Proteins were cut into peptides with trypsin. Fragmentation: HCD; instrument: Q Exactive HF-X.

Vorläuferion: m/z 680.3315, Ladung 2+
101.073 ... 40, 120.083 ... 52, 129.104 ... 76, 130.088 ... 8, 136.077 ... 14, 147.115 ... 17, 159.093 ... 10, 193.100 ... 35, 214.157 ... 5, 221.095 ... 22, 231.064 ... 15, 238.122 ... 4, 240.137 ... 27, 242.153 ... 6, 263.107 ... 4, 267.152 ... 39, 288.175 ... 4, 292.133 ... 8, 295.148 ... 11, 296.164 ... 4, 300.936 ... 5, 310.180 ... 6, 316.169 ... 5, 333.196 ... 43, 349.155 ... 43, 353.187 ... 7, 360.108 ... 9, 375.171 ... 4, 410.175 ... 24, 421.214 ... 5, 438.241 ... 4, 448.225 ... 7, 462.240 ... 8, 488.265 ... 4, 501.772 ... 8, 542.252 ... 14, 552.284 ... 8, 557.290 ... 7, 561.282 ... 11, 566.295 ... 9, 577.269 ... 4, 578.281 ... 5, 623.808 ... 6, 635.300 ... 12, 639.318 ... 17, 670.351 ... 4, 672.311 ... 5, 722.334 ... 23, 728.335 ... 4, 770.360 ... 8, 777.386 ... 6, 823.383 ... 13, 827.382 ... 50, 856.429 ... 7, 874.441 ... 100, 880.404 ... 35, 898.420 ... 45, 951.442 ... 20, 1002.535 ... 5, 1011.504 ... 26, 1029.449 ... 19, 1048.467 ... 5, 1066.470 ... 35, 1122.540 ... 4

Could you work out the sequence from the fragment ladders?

With a charge of 2+, the precursor at m/z 680.3315 amounts to 1358.648 Da as a neutral molecule.

y ladder, read from the C-terminal end, beginning with water plus a proton (19.018):
y1 147.115: +128.097 = K
y2 310.180: +163.065 = Y
y3 438.241: +128.061 = Q
y4 552.284: +114.043 = N
y5 639.318: +87.034 = S
y6 770.360: +131.042 = M
y7 827.382: +57.022 = G
y8 898.420: +71.038 = A
y9 1011.504: +113.084 = L/I
MH+ minus the last y ion: 348.15 = a gap that this step does not resolve

b series, N-terminal end first, starting from the mass of a proton (1.007):
b2 221.095: +220.088 = a gap, perhaps G + Y
b3 349.155: +128.060 = Q
b4 462.240: +113.085 = L/I

Putting the steps together: <gap 220.088>QLAGMSNQYK. This is not a full sequence. Any L could be I.

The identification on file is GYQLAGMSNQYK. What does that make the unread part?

Gap 220.088 -> GY (220.085)
The whole peptide comes to 1358.629 Da, against 1358.648 measured.

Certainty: 99%
Interpreted peaks: 147.115: y1; 310.180: y2; 438.241: y3; 552.284: y4; 639.318: y5; 770.360: y6; 827.382: y7; 898.420: y8; 1011.504: y9; 221.095: b2; 349.155: b3; 462.240: b4; 129.104: y1-18; 130.088: y1-17; 421.214: y3-17; 880.404: y8-18; 1122.540: y10-17; 561.282: y10-18^2; 193.100: a2; 242.153: int(LAG); 101.073: imm Q; 136.077: imm Y
Looks chimeric with: DDEKPSLEDWK, charge 2, m/z 681.32; its peaks: 231.064: b2; 333.196: y2; 360.108: b3; 448.225: y3; 577.269: y4; 777.386: y6; 874.441: y7; 1002.535: y8; 1029.449: b9